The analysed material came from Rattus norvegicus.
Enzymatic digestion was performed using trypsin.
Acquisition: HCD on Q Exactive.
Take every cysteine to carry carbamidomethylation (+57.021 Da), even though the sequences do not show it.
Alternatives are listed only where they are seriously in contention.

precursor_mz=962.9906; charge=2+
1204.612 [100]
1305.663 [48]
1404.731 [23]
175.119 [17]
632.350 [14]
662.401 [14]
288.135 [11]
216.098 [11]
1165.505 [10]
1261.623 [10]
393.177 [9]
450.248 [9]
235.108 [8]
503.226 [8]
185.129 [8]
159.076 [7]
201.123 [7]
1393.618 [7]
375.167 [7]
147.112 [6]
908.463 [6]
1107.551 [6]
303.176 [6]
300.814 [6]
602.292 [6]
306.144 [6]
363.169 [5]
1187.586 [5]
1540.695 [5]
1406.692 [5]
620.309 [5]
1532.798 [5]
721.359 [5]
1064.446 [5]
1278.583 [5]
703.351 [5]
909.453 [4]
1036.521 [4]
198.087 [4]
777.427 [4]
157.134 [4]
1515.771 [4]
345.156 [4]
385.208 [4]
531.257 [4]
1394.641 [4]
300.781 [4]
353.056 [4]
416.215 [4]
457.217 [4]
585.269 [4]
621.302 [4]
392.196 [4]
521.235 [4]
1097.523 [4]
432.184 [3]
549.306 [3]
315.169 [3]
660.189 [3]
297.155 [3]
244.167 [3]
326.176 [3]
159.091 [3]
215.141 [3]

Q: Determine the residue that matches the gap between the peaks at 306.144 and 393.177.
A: The distance between the peaks is 87.033, which fits the residue mass of serine (S), 87.032.

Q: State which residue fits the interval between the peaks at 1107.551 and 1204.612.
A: The gap comes to 97.061. The residue that fits is proline (P), residue mass 97.053.

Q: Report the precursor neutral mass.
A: That works out to 1923.967 Da: (m/z − 1.00728) × 2.

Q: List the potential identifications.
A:
1. ASFSQVTPAQMDLVFQR: probable

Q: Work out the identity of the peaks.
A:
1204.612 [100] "y(10)"
1305.663 [48] "y(11)"
1404.731 [23] "y(12)"
175.119 [17] "y(1)"
632.350 [14] "unassigned"
662.401 [14] "y(5)"
288.135 [11] "b(3)-H2O"
216.098 [11] "internal SQ"
1165.505 [10] "unassigned"
1261.623 [10] "unassigned"
393.177 [9] "b(4)"
450.248 [9] "y(3)"
235.108 [8] "internal SF"
503.226 [8] "b(5)-H2O"
185.129 [8] "unassigned"
159.076 [7] "b(2)"
201.123 [7] "internal VT"
1393.618 [7] "unassigned"
375.167 [7] "b(4)-H2O"
147.112 [6] "unassigned"
908.463 [6] "y(7)"
1107.551 [6] "y(9)"
303.176 [6] "y(2)"
300.814 [6] "unassigned"
602.292 [6] "b(6)-H2O"
306.144 [6] "b(3)"
363.169 [5] "internal FSQ"
1187.586 [5] "y(10)-NH3"
1540.695 [5] "unassigned"
1406.692 [5] "unassigned"
620.309 [5] "b(6)"
1532.798 [5] "y(13)"
721.359 [5] "b(7)"
1064.446 [5] "unassigned"
1278.583 [5] "unassigned"
703.351 [5] "b(7)-H2O"
909.453 [4] "unassigned"
1036.521 [4] "y(8)"
198.087 [4] "internal SQ-H2O"
777.427 [4] "y(6)"
157.134 [4] "unassigned"
1515.771 [4] "y(13)-NH3"
345.156 [4] "internal FSQ-H2O"
385.208 [4] "unassigned"
531.257 [4] "unassigned"
1394.641 [4] "unassigned"
300.781 [4] "unassigned"
353.056 [4] "unassigned"
416.215 [4] "internal SQVT"
457.217 [4] "unassigned"
585.269 [4] "unassigned"
621.302 [4] "unassigned"
392.196 [4] "unassigned"
521.235 [4] "b(5)"
1097.523 [4] "unassigned"
432.184 [3] "unassigned"
549.306 [3] "y(4)"
315.169 [3] "internal SQV"
660.189 [3] "unassigned"
297.155 [3] "internal PAQ"
244.167 [3] "unassigned"
326.176 [3] "unassigned"
159.091 [3] "unassigned"
215.141 [3] "unassigned"

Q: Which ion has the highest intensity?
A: Identity of m/z 1204.612: y(10) - the last 10 residues (PAQMDLVFQR), charge 1+.